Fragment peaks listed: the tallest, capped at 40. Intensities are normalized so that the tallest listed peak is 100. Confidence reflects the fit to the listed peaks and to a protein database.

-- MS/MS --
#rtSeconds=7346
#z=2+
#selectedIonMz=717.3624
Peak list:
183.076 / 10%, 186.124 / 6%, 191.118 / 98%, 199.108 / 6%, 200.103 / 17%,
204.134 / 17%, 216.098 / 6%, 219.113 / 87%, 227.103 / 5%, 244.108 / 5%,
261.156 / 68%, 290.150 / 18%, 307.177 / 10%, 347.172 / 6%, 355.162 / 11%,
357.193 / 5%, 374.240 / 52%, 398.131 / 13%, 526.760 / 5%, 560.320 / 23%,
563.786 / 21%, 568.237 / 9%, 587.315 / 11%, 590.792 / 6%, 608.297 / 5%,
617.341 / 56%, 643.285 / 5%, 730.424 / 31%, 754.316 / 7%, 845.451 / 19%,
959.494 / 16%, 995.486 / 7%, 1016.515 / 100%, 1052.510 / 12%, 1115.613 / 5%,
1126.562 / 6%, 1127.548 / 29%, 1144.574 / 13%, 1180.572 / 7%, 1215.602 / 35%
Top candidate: AFAQGNDLGWLGGK
ID confidence: 99%
Modified residues: none
Elemental formula: C65H96N18O19
Precursor error: +0.2 ppm
Intensity explained: 84%
Backbone bonds with an ion: 11 of 13
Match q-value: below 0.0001
Protein's organism: Chlorobaculum tepidum
Measured neutral mass: 1432.710 Da
Stretches of unproven order: A1-F2, G13-K14
Fragment annotation: {"1016.515": "y(10)", "191.118": "a(2)", "219.113": "b(2)", "261.156": "y(3)", "617.341": "y(6)", "374.240": "y(4)", "1215.602": "y(12)", "730.424": "y(7)", "1127.548": "y(11)-17", "560.320": "y(5)", "563.786": "y(11)-18^2", "845.451": "y(8)", "290.150": "b(3)", "200.103": "int AQ", "204.134": "y(2)", "959.494": "y(9)", "1144.574": "y(11)", "1126.562": "y(11)-18", "347.172": "int FAQ", "186.124": "y(2)-18", "244.108": "int GW", "357.193": "int LGW"}

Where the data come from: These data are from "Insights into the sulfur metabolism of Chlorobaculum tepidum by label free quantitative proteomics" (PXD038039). In terms of species, the sample is from Chlorobaculum tepidum TLS. Conditions of this sample: material: whole cell lysate; time: 40 hours post incubation. The peptides come from proteins digested with trypsin. Spectra were acquired by HCD fragmentation.